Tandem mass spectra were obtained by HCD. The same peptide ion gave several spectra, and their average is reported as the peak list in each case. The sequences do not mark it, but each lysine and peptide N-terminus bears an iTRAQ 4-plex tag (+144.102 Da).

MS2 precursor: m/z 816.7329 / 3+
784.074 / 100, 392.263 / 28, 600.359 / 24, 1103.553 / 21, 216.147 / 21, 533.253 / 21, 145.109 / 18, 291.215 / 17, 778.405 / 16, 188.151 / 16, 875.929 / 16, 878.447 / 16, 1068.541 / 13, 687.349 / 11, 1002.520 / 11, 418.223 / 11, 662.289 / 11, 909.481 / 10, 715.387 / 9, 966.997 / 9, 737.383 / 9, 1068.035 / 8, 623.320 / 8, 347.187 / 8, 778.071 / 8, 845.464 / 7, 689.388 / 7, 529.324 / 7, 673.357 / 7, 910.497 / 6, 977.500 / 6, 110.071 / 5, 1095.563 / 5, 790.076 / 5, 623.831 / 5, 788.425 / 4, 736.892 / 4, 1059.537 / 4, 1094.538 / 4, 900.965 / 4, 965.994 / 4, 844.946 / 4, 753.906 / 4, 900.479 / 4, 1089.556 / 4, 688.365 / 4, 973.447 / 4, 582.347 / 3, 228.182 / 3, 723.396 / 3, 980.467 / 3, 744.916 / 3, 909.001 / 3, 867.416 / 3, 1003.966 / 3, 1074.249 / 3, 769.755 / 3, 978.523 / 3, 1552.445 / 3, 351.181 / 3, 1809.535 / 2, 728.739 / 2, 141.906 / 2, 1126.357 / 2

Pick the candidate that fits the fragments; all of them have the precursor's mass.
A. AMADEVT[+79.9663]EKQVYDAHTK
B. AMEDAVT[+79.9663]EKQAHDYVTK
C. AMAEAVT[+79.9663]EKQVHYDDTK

Which one? A, AMADEVT[+79.9663]EKQVYDAHTK. b and y ion matches: 14 for A, 8 for B and 5 for C.

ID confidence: 0.99
Labelled peaks: immonium H at 110.071, cleaved tag at 145.109, a1 at 188.151, b1 at 216.147, y1 at 291.215, b2 at 347.187, y2 at 392.263, b3 at 418.223, y3 at 529.324, b4 at 533.253, y4-H2O at 582.347, y4 at 600.359, b9-H3PO4++ at 623.320, b9-H3PO4++ iso1 at 623.831, b5 at 662.289, b10-H3PO4++ at 687.349, y9++ at 689.388, y5 at 715.387, b11-H3PO4++ at 736.892, y10-H2O++ at 744.916, y10++ at 753.906, precursor-H3PO4+++ at 784.074, b12++ at 867.416, b13-H3PO4++ at 875.929, y6 at 878.447, y13-H3PO4++ at 909.481, y14-H3PO4++ at 966.997, b8-H3PO4 at 973.447, y15-H3PO4++ at 1002.520, y16-H3PO4++ at 1068.035, y16-H3PO4++ iso1 at 1068.541